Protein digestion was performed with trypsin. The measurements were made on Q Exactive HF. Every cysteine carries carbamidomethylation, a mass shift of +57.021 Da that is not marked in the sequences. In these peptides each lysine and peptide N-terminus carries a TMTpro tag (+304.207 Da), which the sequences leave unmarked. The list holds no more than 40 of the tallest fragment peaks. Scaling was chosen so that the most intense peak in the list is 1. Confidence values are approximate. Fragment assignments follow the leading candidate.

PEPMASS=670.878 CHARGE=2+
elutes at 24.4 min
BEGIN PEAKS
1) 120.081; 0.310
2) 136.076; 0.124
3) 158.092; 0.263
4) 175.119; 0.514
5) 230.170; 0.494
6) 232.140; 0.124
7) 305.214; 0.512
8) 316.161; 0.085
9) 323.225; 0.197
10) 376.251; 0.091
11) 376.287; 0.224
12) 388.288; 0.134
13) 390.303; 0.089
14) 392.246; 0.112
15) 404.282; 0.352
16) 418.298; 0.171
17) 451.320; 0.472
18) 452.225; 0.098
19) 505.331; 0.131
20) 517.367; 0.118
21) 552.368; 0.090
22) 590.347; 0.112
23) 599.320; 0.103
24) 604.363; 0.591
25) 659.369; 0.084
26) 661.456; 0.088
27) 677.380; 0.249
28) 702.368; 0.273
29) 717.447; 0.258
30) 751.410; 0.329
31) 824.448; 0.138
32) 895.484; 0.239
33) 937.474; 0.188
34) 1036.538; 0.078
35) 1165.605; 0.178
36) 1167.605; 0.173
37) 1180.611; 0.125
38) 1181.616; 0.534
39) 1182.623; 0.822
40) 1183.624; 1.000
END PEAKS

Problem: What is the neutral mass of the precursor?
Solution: Neutral mass = 2 × (m/z − 1.00728) = 1339.741 Da.

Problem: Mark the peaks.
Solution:
mz,ion
175.12,y1
305.21,cleaved tag
404.28,b1
751.41,y7
120.08,immonium F
158.09,y1-NH3
677.38,b4
895.48,b6
376.29,a1
937.47,y9
824.45,b5
232.14,y2
590.35,b3
316.16,y3-NH3
659.37,b4-H2O

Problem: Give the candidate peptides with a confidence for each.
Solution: VGESFALTGR (99%)

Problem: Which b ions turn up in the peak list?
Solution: b1, b3, b4, b5 and b6.